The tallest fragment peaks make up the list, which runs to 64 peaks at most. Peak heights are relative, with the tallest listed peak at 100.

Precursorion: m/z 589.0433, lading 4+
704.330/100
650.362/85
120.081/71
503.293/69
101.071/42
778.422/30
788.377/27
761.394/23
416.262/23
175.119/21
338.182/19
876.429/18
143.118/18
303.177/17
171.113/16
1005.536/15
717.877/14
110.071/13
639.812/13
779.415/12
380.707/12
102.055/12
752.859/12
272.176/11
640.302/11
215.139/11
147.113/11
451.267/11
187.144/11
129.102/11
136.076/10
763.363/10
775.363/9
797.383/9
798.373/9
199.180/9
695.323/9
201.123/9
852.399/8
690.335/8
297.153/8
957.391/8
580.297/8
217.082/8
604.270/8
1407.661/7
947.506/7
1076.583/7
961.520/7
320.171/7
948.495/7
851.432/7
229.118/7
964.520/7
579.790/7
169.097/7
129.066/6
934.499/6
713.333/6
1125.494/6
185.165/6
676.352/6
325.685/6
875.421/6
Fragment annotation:
  175.12 y1
  303.18 y2
  416.26 y3
  503.29 y4
  650.36 y5
  325.69 y5 2+
  778.42 y6
  201.12 b2
  338.18 b3
  451.27 b4
  639.81 b10 2+
  1407.66 b11
  704.33 b11 2+
  752.86 b12 2+
  788.38 b13 2+
  852.40 b14 2+
  761.39 y6-NH3
  380.71 y6-H2O 2+
  320.17 b3-H2O
  695.32 b11-H2O 2+
  169.10 PA internal
  187.14 LT-CO internal
  215.14 LT internal
  101.07 imm Q
  102.06 imm E
  110.07 imm H
  120.08 imm F
  136.08 imm Y
Likeliest peptide: ISHLTEYRYDEPAQFSLQR 99%
Mods: none
Elemental formula: C105H157N29O33
Calculated mass: 2352.1499 Da
Error: -2.4 ppm
Matched intensity: 67%
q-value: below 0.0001

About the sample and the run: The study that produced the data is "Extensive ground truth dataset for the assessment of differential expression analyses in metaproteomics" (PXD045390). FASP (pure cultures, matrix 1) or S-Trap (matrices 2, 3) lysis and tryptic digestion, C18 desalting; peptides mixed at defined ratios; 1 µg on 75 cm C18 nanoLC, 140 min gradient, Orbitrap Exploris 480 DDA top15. The proteins had been digested by trypsin. Measured on Orbitrap Exploris 480 (HCD).